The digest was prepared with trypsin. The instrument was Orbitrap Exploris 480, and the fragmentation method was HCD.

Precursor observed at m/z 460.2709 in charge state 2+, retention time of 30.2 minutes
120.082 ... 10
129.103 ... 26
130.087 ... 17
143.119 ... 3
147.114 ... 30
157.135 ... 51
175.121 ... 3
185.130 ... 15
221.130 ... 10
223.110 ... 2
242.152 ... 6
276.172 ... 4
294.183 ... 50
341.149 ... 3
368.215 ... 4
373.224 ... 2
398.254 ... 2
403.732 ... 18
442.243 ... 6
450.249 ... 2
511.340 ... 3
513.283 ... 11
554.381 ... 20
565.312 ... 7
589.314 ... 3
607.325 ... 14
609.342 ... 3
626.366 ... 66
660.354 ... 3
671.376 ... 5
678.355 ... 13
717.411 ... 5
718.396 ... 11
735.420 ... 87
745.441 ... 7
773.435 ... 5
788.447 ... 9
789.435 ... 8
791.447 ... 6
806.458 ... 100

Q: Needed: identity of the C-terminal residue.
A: It is lysine (K).

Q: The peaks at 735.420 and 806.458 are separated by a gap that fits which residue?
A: Delta = 71.038; match: alanine (A) (residue mass 71.037).

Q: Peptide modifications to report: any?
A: None to report.

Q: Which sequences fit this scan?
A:
  LAGIRDFK - 0.99

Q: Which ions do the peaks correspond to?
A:
- 147.11: y1 +K
- 294.18: y2 +F
- 565.31: y4 +RD
- 735.42: y6 +GI
- 368.22: y6^2
- 806.46: y7 +A
- 403.73: y7^2
- 185.13: b2 +LA
- 242.15: b3 +G
- 511.34: b5 +IR
- 626.37: b6 +D
- 773.44: b7 +F
- 129.10: y1-H2O
- 130.09: y1-NH3
- 276.17: y2-H2O
- 717.41: y6-H2O
- 718.40: y6-NH3
- 788.45: y7-H2O
- 789.44: y7-NH3
- 609.34: b6-NH3
- 157.14: a2
- 745.44: a7
- 398.25: AGIR internal
- 442.24: GIRD internal
- 120.08: immonium F